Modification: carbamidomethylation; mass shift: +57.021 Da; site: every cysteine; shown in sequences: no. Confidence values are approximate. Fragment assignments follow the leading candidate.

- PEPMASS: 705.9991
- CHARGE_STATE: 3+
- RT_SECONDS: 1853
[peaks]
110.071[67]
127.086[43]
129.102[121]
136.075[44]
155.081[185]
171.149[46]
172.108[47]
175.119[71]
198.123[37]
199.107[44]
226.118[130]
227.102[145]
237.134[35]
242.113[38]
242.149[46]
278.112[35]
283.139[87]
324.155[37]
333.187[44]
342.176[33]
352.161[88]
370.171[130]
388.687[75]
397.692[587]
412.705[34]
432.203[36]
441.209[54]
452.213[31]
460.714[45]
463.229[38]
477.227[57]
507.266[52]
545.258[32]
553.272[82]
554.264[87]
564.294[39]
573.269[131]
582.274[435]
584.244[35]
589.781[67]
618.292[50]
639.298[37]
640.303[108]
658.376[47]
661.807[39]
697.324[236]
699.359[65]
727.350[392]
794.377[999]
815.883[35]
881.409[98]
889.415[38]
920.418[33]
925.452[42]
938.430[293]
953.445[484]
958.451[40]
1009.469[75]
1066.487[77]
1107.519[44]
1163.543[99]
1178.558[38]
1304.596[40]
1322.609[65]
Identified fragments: 175.119 -> y1, 333.187 -> y3, 553.272 -> y5, 640.303 -> y6, 697.324 -> y7, 794.377 -> y8, 397.692 -> y8²⁺, 881.409 -> y9, 441.209 -> y9²⁺, 938.430 -> y10, 1009.469 -> y11, 1066.487 -> y12, 1163.543 -> y13, 582.274 -> y13²⁺, 242.149 -> b2, 507.266 -> b4, 564.294 -> b5, 727.350 -> b6, 412.705 -> b7²⁺, 953.445 -> b8, 477.227 -> b8²⁺, 1107.519 -> b10, 554.264 -> b10²⁺, 1178.558 -> b11, 589.781 -> b11²⁺, 618.292 -> b12²⁺, 1322.609 -> b13, 661.807 -> b13²⁺, 388.687 -> y8-H2O²⁺, 432.203 -> y9-H2O²⁺, 920.418 -> y10-H2O, 460.714 -> y10-H2O²⁺, 573.269 -> y13-H2O²⁺, 545.258 -> b10-H2O²⁺, 1304.596 -> b13-H2O, 699.359 -> a6, 925.452 -> a8, 127.086 -> int. PG-CO, 155.081 -> int. PG, 199.107 -> int. PE-CO, 226.118 -> int. PGA, 227.102 -> int. PE, 242.113 -> int. GSP, 283.139 -> int. PGAG, 324.155 -> int. PEP, 370.171 -> int. PGAGS, 452.213 -> int. PEPGA, 110.071 -> Imm-H, 136.075 -> Imm-Y
Peptide call: LQQHGYPEPGAGSPGSGYASR - 0.99
Mods: none; Calculated mass: 2114.9770 Da; Precursor mass error: -0.7 ppm; Backbone bonds with an ion: 16 of 20; Protein: Collagen alpha-1(XXVI) chain (COL26A1, Q96A83); Position in protein: 32-52; Protein's organism: Homo sapiens

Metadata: Species sampled: Homo sapiens. The sample: method: strong cation exchange fractionation; extract: strong cation exchange peptide fraction; fraction: SCX fraction 5. Fragmentation was carried out by HCD.